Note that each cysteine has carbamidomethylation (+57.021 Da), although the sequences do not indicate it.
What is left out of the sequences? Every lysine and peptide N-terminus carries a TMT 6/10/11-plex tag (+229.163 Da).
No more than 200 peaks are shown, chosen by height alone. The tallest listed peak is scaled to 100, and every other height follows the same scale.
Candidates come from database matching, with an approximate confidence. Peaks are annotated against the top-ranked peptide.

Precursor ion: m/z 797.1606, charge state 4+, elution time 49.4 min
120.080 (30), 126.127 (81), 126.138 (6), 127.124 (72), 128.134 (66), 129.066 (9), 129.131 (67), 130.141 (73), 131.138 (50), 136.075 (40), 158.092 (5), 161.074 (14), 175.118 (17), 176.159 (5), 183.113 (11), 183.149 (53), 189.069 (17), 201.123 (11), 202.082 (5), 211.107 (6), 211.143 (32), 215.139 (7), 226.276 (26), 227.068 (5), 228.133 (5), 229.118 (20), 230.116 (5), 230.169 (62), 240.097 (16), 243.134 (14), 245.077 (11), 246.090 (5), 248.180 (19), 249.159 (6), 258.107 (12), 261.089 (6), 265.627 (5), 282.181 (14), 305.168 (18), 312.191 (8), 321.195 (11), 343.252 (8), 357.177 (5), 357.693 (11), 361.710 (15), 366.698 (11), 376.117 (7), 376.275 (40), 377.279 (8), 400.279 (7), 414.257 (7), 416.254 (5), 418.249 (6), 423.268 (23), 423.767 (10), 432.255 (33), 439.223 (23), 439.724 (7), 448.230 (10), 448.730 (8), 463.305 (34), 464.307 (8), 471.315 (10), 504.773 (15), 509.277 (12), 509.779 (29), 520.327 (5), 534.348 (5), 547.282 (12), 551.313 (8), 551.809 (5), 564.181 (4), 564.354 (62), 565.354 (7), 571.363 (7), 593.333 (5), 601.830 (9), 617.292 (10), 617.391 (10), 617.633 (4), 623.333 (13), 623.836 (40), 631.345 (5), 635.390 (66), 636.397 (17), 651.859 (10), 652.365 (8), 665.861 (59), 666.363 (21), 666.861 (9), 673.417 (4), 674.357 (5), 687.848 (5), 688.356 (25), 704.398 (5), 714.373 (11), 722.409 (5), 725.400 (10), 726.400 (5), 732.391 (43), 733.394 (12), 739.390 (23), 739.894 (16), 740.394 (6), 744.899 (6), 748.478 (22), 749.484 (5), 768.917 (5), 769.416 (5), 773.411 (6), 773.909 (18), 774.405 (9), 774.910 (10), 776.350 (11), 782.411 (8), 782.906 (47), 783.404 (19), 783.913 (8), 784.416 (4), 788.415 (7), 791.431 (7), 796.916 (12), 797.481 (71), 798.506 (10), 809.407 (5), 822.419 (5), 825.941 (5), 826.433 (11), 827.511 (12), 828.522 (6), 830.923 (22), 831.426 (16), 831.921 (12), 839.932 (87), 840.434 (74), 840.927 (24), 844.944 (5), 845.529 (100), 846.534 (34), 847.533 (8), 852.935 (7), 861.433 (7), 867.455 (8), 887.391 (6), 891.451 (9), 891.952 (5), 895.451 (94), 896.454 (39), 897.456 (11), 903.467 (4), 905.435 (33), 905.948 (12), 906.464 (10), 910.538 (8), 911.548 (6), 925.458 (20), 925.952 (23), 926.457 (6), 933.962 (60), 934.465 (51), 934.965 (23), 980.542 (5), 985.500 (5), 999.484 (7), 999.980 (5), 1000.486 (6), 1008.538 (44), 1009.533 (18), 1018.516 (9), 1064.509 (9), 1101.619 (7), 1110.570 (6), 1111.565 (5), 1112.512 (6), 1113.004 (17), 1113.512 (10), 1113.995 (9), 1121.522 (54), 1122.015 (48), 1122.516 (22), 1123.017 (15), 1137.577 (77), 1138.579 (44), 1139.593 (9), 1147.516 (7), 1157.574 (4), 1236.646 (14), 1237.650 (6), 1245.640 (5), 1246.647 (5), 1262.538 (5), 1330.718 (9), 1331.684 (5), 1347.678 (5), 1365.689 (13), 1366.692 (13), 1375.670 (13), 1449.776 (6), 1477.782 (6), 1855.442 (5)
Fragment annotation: 376.275: y1 +K; 463.305: y2 +S; 564.354: y3 +T; 635.390: y4 +A; 748.478: y5 +L; 845.529: y6 +P; 423.268: y6^2; 673.417: b4; 1101.619: b8; 551.313: b8^2; 601.830: b9^2 +T; 1330.718: b10 +Q; 665.861: b10^2; 1477.782: b11 +F; 739.390: b11^2; 782.906: b12^2 +S; 839.932: b13^2 +N; 933.962: b15^2 +MG; 999.484: b16^2 +M; 1121.522: b18^2 +ED; 827.511: y6-H2O; 414.257: y6-H2O^2; 773.909: b12-H2O^2; 830.923: b13-H2O^2; 925.458: b15-NH3^2; 1112.512: b18-H2O^2; 1113.004: b18-NH3^2; 161.074: MG-CO internal; 183.113: LS-H2O internal; 183.149: PL-CO internal; 189.069: MG internal; 201.123: LS internal; 202.082: SN internal; 211.143: PL internal; 245.077: ED internal; 246.090: NM internal; 261.089: ME internal; 282.181: PLA internal; 376.117: MED internal; 120.080: imm(F); 230.169: tag ion; 126.127: reporter; 127.124: reporter; 128.134: reporter; 129.131: reporter; 130.141: reporter; 131.138: reporter; 377.279: y1 isotope; 423.767: y6^2 isotope; 464.307: y2 isotope; 551.809: b8^2 isotope; 565.354: y3 isotope; 636.397: y4 isotope; 666.363: b10^2 isotope; 666.861: b10^2 2nd isotope; 739.894: b11^2 isotope; 740.394: b11^2 2nd isotope; 749.484: y5 isotope; 774.405: b12-H2O^2 isotope; 774.910: b12-H2O^2 2nd isotope; 783.404: b12^2 isotope; 831.426: b13-H2O^2 isotope; 831.921: b13-H2O^2 2nd isotope; 840.434: b13^2 isotope; 846.534: y6 isotope; 847.533: y6 2nd isotope; 934.465: b15^2 isotope; 934.965: b15^2 2nd isotope; 999.980: b16^2 isotope; 1000.486: b16^2 2nd isotope; 1113.512: b18-NH3^2 isotope; 1122.015: b18^2 isotope; 1122.516: b18^2 2nd isotope; 1123.017: b18^2 3rd isotope
Sequence: SLSRPTTETQFSNMGMEDVPLATSK
Confidence: 0.99
Modifications: only the fixed ones; Elemental formula: C130[13C]8H227N33[15N]2O46S2; Calculated mass: 3184.6150 Da; Matched intensity: 55%; Observed mass: 3184.613 Da; Residues whose order the peaks leave open: S1-R4, P5-E8, M14-G15, E17-D18

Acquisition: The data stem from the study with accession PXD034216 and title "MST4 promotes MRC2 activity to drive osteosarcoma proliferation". organism=Homo sapiens. The sample: strain: SaOS-2; material: osteosarcoma cells; tmt mix: MST4 overexpression and empty vector control, three replicates each. The proteins had been digested by trypsin. Fragmentation was carried out by HCD, with Orbitrap Fusion as the instrument.